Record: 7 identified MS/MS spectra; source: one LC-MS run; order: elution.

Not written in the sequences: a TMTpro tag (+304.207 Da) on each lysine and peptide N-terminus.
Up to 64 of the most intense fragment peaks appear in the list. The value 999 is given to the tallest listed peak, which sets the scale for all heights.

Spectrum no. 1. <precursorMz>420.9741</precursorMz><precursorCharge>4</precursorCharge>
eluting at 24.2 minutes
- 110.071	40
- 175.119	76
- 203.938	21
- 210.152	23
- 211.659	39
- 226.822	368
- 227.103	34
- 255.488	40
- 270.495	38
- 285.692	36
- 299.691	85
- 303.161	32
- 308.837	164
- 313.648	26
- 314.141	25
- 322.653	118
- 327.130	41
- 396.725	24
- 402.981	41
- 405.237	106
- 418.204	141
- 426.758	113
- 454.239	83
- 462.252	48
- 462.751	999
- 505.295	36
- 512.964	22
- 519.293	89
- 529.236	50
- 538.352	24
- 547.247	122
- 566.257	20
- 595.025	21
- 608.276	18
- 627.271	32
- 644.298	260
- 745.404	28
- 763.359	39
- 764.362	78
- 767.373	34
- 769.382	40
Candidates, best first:
1. RHPNDIPENER 0.99
Mass error: +0.5 ppm; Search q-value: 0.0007; Species: Bdellovibrio bacteriovorus; Measured neutral mass: 1679.867 Da; Order taken from the database: R1-H2, P3-N4, N9-E10
Ion assignments: immonium H at 110.071, y1 at 175.119, internal-PE at 227.103, b4^3 at 270.495, b2^2 at 299.691, b5^3 at 308.837, y5-H2O^2 at 313.648, y5-NH3^2 at 314.141, y5^2 at 322.653, internal-PND at 327.130, b4-NH3^2 at 396.725, b4^2 at 405.237, y3 at 418.204, b5-NH3^2 at 454.239, b5^2 at 462.751, b6^2 at 519.293, y4-H2O at 529.236, y4 at 547.247, y5-NH3 at 627.271, y5 at 644.298

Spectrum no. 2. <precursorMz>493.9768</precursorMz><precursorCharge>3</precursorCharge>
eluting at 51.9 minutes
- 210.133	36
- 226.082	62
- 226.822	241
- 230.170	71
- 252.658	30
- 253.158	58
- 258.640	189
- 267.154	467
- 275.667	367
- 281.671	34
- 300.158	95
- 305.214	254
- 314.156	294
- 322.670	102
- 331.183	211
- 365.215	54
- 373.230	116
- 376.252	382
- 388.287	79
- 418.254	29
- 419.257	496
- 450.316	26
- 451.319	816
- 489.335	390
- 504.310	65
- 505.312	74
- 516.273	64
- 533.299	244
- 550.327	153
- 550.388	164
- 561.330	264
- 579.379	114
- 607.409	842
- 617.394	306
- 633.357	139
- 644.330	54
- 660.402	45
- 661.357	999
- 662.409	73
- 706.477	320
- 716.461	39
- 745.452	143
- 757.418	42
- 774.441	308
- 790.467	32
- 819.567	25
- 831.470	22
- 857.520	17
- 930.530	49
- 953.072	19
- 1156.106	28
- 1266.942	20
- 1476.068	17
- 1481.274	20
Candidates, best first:
1. NNQLVGVK 0.99
Mass error: +1.3 ppm; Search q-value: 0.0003; Species: Bdellovibrio bacteriovorus; Measured neutral mass: 1478.909 Da; Order taken from the database: none
Ion assignments: intact tag at 305.214, b1 at 419.257, y1 at 451.319, b2-NH3 at 516.273, b2 at 533.299, y2 at 550.388, y3 at 607.409, a3 at 633.357, b3-NH3 at 644.330, b3 at 661.357, y4 at 706.477, b4-NH3 at 757.418, b4 at 774.441, y5 at 819.567, b6 at 930.530

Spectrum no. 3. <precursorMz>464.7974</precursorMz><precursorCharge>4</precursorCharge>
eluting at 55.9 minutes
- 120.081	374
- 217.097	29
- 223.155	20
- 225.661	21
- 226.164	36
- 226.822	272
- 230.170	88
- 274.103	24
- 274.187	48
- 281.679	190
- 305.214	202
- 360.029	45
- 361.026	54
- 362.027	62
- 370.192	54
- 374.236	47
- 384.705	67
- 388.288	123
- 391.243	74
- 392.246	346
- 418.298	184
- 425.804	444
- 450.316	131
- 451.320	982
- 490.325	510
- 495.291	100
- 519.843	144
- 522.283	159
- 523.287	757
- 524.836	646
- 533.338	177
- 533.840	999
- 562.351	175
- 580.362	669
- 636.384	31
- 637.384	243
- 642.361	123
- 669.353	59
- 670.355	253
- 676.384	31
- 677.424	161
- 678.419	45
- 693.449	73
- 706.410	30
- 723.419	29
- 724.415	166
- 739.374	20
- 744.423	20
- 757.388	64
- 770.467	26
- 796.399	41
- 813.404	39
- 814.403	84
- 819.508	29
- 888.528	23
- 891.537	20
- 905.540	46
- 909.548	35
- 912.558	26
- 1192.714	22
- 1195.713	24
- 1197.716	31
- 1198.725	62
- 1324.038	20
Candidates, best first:
1. LKESPIEK 0.99
Mass error: +0.2 ppm; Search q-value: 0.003; Species: Bdellovibrio bacteriovorus; Measured neutral mass: 1855.160 Da; Order taken from the database: none
Ion assignments: y1^2 at 226.164, y2-H2O^2 at 281.679, intact tag at 305.214, b1 at 418.298, b2^2 at 425.804, y1 at 451.320, b3^2 at 490.325, b4-H2O^2 at 524.836, b4^2 at 533.840, y2-H2O at 562.351, y2 at 580.362, y3 at 693.449
Looks chimeric with: SMFSGEK [z=3] - b2 at 523.287, y3 at 637.384, b3 at 670.355, y4 at 724.415, b4 at 757.388, b5 at 814.403

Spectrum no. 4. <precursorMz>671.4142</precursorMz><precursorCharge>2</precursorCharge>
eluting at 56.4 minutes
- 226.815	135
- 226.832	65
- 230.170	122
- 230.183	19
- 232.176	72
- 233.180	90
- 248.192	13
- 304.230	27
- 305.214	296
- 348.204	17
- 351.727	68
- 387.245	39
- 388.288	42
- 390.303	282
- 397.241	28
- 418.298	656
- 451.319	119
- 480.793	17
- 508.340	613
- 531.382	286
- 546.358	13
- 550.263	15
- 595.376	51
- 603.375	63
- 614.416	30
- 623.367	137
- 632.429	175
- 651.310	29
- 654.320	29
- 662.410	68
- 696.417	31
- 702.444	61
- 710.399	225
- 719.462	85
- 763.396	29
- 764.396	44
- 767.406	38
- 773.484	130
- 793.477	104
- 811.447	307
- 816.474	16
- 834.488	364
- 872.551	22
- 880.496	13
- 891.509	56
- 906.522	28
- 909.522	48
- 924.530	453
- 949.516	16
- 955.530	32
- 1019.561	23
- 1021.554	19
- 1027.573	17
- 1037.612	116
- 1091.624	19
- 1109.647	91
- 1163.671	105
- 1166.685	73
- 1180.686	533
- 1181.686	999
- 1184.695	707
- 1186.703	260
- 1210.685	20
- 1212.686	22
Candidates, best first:
1. ILTSDGK 0.99
Mass error: -1.6 ppm; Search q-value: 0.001; Species: Bdellovibrio bacteriovorus; Measured neutral mass: 1340.814 Da; Order taken from the database: none
Ion assignments: intact tag at 305.214, a1 at 390.303, b1 at 418.298, y1 at 451.319, y2 at 508.340, b2 at 531.382, b3-H2O at 614.416, y3 at 623.367, b3 at 632.429, parent-H2O^2 at 662.410, y4 at 710.399, b4 at 719.462, y5 at 811.447, b5-H2O at 816.474, b5 at 834.488, b6 at 891.509, y6-H2O at 906.522, y6 at 924.530

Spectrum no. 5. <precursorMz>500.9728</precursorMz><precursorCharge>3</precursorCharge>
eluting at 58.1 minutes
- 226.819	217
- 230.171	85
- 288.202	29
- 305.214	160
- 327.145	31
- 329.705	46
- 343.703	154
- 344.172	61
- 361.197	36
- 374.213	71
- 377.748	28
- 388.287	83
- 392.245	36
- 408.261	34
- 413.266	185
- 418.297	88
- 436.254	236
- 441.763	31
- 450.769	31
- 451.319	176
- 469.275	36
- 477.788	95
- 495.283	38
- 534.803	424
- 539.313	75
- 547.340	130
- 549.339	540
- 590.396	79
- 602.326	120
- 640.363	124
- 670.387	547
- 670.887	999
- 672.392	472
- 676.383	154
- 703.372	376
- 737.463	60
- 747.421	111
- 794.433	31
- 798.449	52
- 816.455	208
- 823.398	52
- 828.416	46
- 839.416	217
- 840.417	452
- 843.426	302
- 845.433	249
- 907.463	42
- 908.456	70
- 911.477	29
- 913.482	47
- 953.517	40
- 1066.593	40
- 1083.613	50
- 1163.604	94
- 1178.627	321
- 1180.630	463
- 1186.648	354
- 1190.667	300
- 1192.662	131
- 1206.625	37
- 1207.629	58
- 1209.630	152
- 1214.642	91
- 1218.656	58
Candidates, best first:
1. IEEAFRK 0.90
Mass error: +0.6 ppm; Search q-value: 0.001; Species: Bdellovibrio bacteriovorus; Measured neutral mass: 1499.897 Da; Order taken from the database: F5-R6
Ion assignments: intact tag at 305.214, y3^2 at 377.748, y4^2 at 413.266, b1 at 418.297, y1 at 451.319, y5-NH3^2 at 469.275, y5^2 at 477.788, b2 at 547.340, y2-NH3 at 590.396, b3 at 676.383, y3-NH3 at 737.463, b4 at 747.421, y6-NH3 at 1066.593, y6 at 1083.613
Looks chimeric with: MLHLTVEQAR [z=3] - y3 at 374.213, b2 at 549.339, y5 at 602.326, y6 at 703.372, y7 at 816.455, y8 at 953.517

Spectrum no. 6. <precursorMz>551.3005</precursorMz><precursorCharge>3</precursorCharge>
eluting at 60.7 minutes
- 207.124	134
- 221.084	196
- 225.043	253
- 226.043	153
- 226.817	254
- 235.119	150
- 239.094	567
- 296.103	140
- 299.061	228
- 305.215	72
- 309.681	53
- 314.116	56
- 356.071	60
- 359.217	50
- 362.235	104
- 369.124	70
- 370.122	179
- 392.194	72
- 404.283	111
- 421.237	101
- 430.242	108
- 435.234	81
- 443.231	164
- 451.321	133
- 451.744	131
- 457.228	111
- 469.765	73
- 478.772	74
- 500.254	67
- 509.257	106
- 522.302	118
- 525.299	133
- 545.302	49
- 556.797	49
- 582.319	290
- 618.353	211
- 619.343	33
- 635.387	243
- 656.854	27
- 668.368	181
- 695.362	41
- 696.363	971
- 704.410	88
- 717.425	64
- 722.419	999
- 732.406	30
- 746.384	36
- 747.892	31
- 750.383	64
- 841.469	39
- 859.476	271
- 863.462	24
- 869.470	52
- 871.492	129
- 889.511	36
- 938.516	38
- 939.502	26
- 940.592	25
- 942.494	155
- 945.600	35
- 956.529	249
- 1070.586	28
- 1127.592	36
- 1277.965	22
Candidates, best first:
1. GYGNPHSLISFR 0.99
Mass error: -0.4 ppm; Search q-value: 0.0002; Species: Bdellovibrio bacteriovorus; Measured neutral mass: 1650.880 Da; Order taken from the database: I9-R12
Ion assignments: internal-PH-CO at 207.124, internal-PH at 235.119, intact tag at 305.215, y5-NH3^2 at 309.681, b1 at 362.235, y3-NH3 at 392.194, y7-H2O^2 at 421.237, y7^2 at 430.242, internal-PHSL at 435.234, b6-NH3^2 at 457.228, y8-H2O^2 at 469.765, y8^2 at 478.772, b7-H2O^2 at 500.254, b7^2 at 509.257, y4 at 522.302, b2 at 525.299, parent-H2O^3 at 545.302, b8-H2O^2 at 556.797, b3 at 582.319, y5 at 635.387, b10-H2O^2 at 656.854, a4 at 668.368, b4 at 696.363, y6-H2O at 704.410, y6 at 722.419, y7-H2O at 841.469, y7 at 859.476, y8-H2O at 938.516, y8-NH3 at 939.502, y8 at 956.529, y10 at 1127.592

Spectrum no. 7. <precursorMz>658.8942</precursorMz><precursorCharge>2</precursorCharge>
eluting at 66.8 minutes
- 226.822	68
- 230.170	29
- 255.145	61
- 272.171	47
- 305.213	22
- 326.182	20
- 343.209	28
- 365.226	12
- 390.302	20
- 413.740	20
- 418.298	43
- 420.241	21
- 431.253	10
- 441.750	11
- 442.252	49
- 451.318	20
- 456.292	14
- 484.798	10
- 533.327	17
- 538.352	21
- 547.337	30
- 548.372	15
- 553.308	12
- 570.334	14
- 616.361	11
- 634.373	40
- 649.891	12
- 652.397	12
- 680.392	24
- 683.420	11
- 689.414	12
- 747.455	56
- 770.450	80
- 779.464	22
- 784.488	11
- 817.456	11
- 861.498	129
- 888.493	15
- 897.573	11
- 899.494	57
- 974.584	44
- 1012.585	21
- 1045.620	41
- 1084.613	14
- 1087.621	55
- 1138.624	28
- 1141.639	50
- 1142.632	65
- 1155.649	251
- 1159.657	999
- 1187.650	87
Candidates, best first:
1. LESLNIAPR 0.99
Mass error: -3.5 ppm; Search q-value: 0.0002; Species: Bdellovibrio bacteriovorus; Measured neutral mass: 1315.774 Da; Order taken from the database: P8-R9
Ion assignments: y2-NH3 at 255.145, y2 at 272.171, intact tag at 305.213, y3-NH3 at 326.182, y3 at 343.209, a1 at 390.302, b1 at 418.298, y4 at 456.292, b2 at 547.337, y5-NH3 at 553.308, y5 at 570.334, b3-H2O at 616.361, b3 at 634.373, parent-H2O^2 at 649.891, y6 at 683.420, b4 at 747.455, y7 at 770.450, b5 at 861.498, y8 at 899.494, b6 at 974.584, b7 at 1045.620

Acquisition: Taxon: Bdellovibrio bacteriovorus HD100. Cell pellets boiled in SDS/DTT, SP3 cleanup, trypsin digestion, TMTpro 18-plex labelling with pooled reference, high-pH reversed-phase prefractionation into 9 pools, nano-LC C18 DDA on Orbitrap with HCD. Sample conditions: strain: HD100 and K-12 MG1655; material: cell pellet; genotype: wild type; medium: Ca/HEPES buffer. Enzyme used for proteolysis: trypsin. Data acquired on Orbitrap Fusion Lumos.